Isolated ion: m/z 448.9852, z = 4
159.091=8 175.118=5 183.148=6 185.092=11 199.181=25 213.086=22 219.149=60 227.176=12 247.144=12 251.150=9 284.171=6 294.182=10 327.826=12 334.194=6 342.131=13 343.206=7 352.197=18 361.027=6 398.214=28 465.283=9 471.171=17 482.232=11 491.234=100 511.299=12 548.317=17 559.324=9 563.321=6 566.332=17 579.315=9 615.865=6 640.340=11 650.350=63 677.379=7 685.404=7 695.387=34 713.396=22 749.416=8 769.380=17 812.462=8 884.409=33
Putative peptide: TIHLTFVPDEEIGGHK (confidence 0.99)
PTMs: none
Chemical formula: C81H125N21O25
Theoretical neutral mass: 1791.9155 Da
Precursor mass error: -2.1 ppm
Backbone bonds with an ion: 11 of 15
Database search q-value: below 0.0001
Measured neutral mass: 1791.912 Da
Order not shown by the fragments: T1-H3, H15-K16
Fragment assignments: 185.092 internal PD-CO, 213.086 internal PD, 219.149 internal FV-CO, 247.144 internal FV, 251.150 internal IH, 284.171 y2, 327.826 y9 3+, 342.131 internal PDE, 352.197 b3, 398.214 y4, 465.283 b4, 471.171 internal PDEE, 482.232 y9-H2O 2+, 491.234 y9 2+, 511.299 y5, 548.317 b5-H2O, 566.332 b5, 640.340 y6, 685.404 a6, 695.387 b6-H2O, 713.396 b6, 769.380 y7, 812.462 b7, 884.409 y8

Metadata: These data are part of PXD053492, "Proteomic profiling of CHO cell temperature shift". Sample from Cricetulus griseus. Sample conditions: strain: CHO-K1 (monoclonal antibody producing); material: cells; medium: SFM-II; treatment: 37 °C (no shift). Protease used: trypsin. Tandem mass spectra were obtained on Orbitrap Eclipse by means of HCD fragmentation.